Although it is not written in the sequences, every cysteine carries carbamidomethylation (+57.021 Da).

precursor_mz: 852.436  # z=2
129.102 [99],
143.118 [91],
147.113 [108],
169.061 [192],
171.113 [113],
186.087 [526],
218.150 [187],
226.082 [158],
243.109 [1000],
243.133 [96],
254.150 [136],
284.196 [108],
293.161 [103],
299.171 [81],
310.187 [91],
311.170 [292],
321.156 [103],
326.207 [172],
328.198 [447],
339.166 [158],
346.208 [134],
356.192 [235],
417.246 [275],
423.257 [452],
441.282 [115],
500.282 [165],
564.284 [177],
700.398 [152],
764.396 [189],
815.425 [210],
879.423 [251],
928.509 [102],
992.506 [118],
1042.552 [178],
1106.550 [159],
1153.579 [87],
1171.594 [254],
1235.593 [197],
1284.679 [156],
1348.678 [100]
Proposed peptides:
* GQGLIENLDSLM(+15.99)AQAK | 99%
Modified residues: oxidation on M12
Calculated monoisotopic mass: 1702.8560 Da
Residues whose order the peaks leave open: G1-Q2, S10-L11
What each peak is: 129.102: y1-H2O, 143.118: internal-GL-CO, 147.113: y1, 169.061: b2-NH3, 171.113: internal-GL, 186.087: b2, 218.150: y2, 226.082: b3-NH3, 243.109: b3, 243.133: internal-IE, 284.196: internal-GLI, 299.171: internal-QGL, 328.198: y3-H2O, 339.166: b4-NH3, 346.208: y3, 356.192: b4, 417.246: y4, 500.282: y5-CH4SO, 564.284: y5, 700.398: y7-CH4SO, 764.396: y7, 815.425: y8-CH4SO, 879.423: y8, 928.509: y9-CH4SO, 992.506: y9, 1042.552: y10-CH4SO, 1106.550: y10, 1171.594: y11-CH4SO, 1235.593: y11, 1284.679: y12-CH4SO, 1348.678: y12

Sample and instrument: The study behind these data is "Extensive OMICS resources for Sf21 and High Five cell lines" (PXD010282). The study covers Spodoptera frugiperda and Trichoplusia ni. Sample conditions: strain: Sf21; material: cells; extract: tryptic peptides, high pH reversed-phase prefractionated; method: MaxQuant Andromeda peak list, HCD FTMS. Digest: trypsin. Peaks come from MaxQuant's processed lists, in which most multiply charged fragments are given as 1+.